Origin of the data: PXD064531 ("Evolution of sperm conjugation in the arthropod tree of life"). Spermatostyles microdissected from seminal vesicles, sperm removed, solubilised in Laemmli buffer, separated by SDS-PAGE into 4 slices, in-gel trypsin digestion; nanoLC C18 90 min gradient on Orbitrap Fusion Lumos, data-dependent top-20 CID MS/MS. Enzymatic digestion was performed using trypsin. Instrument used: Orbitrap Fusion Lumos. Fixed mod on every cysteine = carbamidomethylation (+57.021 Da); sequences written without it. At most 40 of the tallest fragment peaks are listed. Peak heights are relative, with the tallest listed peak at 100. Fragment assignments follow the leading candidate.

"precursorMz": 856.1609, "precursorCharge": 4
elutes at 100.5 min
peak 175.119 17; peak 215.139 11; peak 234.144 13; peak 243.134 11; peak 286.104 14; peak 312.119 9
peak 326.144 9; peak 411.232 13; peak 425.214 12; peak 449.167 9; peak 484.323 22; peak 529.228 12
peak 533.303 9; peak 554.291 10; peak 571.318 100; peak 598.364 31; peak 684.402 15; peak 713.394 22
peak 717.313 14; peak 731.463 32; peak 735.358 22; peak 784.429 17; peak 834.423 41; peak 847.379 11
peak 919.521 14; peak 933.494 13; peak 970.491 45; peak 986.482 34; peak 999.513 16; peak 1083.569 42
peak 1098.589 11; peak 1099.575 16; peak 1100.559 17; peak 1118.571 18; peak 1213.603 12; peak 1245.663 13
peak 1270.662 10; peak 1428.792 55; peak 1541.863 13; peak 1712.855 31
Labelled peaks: 234.144 y2; 731.463 y7; 919.521 y9; 529.228 b5; 1100.559 y23-NH3++; 312.119 b3-NH3
Best match: QEAEACDCLQGFQLVHSLGGGTGSGMGTLLISK (low)